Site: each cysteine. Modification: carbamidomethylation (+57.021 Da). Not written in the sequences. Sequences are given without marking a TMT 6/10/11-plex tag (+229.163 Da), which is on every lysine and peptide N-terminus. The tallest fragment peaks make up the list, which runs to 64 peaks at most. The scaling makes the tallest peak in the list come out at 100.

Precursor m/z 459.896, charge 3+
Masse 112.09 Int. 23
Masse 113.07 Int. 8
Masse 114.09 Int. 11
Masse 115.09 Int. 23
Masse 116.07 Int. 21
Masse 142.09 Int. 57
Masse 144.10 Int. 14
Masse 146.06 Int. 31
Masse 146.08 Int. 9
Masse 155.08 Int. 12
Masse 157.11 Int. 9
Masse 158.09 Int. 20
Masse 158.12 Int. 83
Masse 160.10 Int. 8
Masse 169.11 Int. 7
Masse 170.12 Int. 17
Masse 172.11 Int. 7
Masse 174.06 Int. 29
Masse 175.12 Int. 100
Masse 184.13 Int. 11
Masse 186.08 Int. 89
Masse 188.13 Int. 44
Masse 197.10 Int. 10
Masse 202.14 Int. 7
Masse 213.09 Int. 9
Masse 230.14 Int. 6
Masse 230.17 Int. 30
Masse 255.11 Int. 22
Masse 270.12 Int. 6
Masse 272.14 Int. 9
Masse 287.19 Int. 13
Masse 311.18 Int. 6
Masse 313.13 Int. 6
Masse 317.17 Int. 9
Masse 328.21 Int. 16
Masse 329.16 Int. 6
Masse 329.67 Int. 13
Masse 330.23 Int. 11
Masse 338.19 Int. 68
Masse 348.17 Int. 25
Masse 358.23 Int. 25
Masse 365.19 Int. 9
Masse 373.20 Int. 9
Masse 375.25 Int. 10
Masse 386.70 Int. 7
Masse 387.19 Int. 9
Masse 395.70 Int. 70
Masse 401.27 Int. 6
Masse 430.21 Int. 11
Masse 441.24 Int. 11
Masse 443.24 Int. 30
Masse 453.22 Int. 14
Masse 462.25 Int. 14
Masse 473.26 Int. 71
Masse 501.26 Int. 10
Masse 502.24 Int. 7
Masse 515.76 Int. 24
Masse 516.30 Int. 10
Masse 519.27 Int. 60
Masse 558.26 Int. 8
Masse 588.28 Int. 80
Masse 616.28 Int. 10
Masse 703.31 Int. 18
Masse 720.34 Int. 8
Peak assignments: y1 = 175.12 | y2 = 365.19 | y3 = 462.25 | y4 = 519.27 | y5++ = 338.19 | y6++ = 395.70 | y7++ = 453.22 | b1 = 287.19 | b2 = 358.23 | b3 = 473.26 | b4 = 588.28 | b5 = 703.31 | b6++ = 430.21 | y1-H2O = 157.11 | y1-NH3 = 158.09 | y2-NH3 = 348.17 | y4-H2O = 501.26 | y4-NH3 = 502.24 | y5-NH3++ = 329.67 | y6-H2O++ = 386.70 | y6-NH3++ = 387.19 | a2 = 330.23 | internal GP = 155.08 | internal DR = 272.14 | internal RGP = 311.18 | internal DRG = 329.16 | Imm-R-NH3 = 112.09 | tag ion = 230.17
Best hit: GADDDRGPW[Trp->Kynurenin]R, 0.90
Molecular formula: C54[13C]4H89N18[15N]O20; Monoisotopic mass: 1376.6636 Da; Cleavages seen: 9 of 9; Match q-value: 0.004; Protein match: Eukaryotic translation initiation factor 3 subunit A (Eif3a, P23116); Protein positions: 1102-1111

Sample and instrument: This one is from Mus musculus. The sample: strain: C57BL/6 background; material: tibialis anterior muscle; health: mixed: healthy and Duchenne muscular dystrophy models; multiplexed genotypes: wild type, mdx, mdx52 (3 mice each); fraction: IEF fraction 36. Digestion was done with trypsin. Spectra were acquired by HCD fragmentation; the instrument was Q Exactive.